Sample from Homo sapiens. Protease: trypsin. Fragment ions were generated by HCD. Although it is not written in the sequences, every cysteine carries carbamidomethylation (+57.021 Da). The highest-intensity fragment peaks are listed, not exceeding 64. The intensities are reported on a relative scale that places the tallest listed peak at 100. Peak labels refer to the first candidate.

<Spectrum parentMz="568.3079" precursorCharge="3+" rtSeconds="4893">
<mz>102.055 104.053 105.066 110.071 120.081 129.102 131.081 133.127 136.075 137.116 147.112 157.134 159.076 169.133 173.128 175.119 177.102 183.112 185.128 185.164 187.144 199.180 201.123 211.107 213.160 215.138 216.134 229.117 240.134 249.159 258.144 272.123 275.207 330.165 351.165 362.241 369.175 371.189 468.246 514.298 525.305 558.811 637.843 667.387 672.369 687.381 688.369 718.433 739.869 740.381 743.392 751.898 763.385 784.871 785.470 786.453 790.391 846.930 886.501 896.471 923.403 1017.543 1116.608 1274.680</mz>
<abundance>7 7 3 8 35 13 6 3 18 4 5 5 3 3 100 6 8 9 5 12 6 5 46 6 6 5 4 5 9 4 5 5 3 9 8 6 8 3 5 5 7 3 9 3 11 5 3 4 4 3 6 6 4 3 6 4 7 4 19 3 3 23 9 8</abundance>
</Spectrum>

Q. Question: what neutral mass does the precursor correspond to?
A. Neutral mass = 3 × (m/z − 1.00728) = 1701.902 Da.

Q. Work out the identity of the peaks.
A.
147.112,y1
275.207,y2
362.241,y3
525.305,y4
672.369,y5
886.501,y7
1017.543,y8
1116.608,y9
558.811,y9++
1274.680,y11
637.843,y11++
687.381,y12++
751.898,y13++
201.123,b2
330.165,b3
129.102,y1-H2O
743.392,y13-NH3++
183.112,b2-H2O
468.246,b5-H2O
173.128,a2
131.081,int GT-CO
159.076,int GT
187.144,int TL-CO
211.107,int EV-H2O
215.138,int TL
216.134,int SK
229.117,int EV
240.134,int VGT-H2O
258.144,int VGT
102.055,E immonium
104.053,M immonium
120.081,F immonium
136.075,Y immonium

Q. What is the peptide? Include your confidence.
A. SLEVGTVMTLFYSKK
Probability: 99%
Alternative assignments: none in contention

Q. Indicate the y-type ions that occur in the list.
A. y1, y2, y3, y4, y5, y7, y8, y9, y11, y12 and y13.

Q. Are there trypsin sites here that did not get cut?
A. 1 left uncut: after K14.

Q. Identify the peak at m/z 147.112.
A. m/z 147.112 corresponds to y1, i.e. the last residue (K), charge 1+.

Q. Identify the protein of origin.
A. 1-phosphatidylinositol 4,5-bisphosphate phosphodiesterase gamma-1 (PLCG1, P19174), residues 28 to 42.